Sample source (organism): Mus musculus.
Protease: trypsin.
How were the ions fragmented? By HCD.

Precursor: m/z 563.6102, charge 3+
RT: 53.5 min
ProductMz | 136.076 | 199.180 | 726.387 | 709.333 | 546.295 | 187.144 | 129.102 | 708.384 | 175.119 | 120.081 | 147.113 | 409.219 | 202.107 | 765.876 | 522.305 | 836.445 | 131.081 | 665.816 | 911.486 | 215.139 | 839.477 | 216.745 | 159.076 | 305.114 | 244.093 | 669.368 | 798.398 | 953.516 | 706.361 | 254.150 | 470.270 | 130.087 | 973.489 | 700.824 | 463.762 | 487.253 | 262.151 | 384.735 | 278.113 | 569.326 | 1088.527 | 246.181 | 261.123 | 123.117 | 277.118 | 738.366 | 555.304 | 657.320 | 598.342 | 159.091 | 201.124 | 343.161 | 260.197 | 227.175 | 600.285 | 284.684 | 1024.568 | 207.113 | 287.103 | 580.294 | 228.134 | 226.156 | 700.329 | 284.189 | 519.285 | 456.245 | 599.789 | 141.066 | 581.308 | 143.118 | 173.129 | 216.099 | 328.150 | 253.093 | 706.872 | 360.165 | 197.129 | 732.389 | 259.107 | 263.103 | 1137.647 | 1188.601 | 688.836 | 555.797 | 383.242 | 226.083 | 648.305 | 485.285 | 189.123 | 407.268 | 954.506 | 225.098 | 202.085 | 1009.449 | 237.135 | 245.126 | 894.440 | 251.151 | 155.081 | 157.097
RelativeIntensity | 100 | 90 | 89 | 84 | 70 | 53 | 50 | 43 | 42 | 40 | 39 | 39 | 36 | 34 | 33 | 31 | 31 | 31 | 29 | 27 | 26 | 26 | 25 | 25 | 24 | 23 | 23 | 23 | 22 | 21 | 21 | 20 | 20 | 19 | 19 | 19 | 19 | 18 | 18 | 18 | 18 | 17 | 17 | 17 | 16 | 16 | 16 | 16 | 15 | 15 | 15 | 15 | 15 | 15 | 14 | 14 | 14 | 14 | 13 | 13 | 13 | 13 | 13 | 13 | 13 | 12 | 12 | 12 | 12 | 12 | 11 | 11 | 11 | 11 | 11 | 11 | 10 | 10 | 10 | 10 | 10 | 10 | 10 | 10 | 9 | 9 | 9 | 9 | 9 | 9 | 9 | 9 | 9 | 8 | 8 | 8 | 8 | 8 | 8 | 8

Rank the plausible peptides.
1. GTLSNQDHQWLFSR	99%

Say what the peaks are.
imm(F) 120.081, a2 131.081, b2-18 141.066, b2 159.076, imm(W) 159.091, y1 175.119, y2-17 245.126, b3-18 254.150, y2 262.151, y3 409.219, y7^2+ 487.253, y4 522.305, y9-18^2+ 599.789, y9-17^2+ 600.285, y10^2+ 665.816, y11-18^2+ 700.329, y11-17^2+ 700.824, y5 708.384, y11^2+ 709.333, y12^2+ 765.876, y6 836.445, y8 1088.527

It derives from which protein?
Rho guanine nucleotide exchange factor 5 (Arhgef5, E9Q7D5), residues 1192 to 1205.

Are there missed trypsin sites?
No, none.

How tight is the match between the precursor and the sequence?
Since the calculated m/z is 563.6095, the error works out to +1.2 ppm.